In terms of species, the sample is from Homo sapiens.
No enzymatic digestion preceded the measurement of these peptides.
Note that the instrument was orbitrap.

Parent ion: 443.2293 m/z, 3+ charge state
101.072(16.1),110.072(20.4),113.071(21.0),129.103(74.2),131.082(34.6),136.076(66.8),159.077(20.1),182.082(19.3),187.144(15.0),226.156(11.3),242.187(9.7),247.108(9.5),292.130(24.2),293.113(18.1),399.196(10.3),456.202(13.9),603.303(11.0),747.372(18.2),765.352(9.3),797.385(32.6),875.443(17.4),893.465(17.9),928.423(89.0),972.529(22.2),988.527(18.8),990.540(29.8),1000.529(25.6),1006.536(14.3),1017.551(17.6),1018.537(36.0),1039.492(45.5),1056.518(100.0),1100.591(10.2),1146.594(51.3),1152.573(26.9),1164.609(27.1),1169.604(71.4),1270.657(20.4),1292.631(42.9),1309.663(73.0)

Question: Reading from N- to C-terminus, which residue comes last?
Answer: Tyrosine (Y).

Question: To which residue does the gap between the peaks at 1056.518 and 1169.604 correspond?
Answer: Measured gap 113.086 versus residue mass 113.084: a match to leucine or isoleucine (L/I).

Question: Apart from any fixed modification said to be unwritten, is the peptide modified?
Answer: No modification to report.

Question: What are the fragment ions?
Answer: [(1056.52, "y8"), (928.42, "y7"), (1169.60, "y9"), (136.08, "immonium Y"), (1146.59, "b10"), (1039.49, "y8-NH3"), (1018.54, "b9"), (131.08, "a2"), (797.39, "y6"), (990.54, "a9"), (1152.57, "y9-NH3"), (1000.53, "b9-H2O"), (292.13, "y2-H2O"), (110.07, "immonium H"), (1270.66, "y10"), (159.08, "b2"), (182.08, "y1"), (293.11, "y2-NH3"), (101.07, "immonium Q"), (456.20, "y7-NH3^2"), (603.30, "y4"), (399.20, "y6^2"), (242.19, "int. LK")]

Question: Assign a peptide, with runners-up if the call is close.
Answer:
- GTLKMGHRHQY: 99%

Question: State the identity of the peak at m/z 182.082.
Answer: You are looking at y1 at m/z 182.082, which corresponds to the last residue (Y), charge 1+.

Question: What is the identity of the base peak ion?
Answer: Identity of m/z 1056.518: y8 - the last 8 residues (KMGHRHQY), charge 1+.

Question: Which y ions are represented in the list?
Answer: y1, y4, y6, y7, y8, y9 and y10.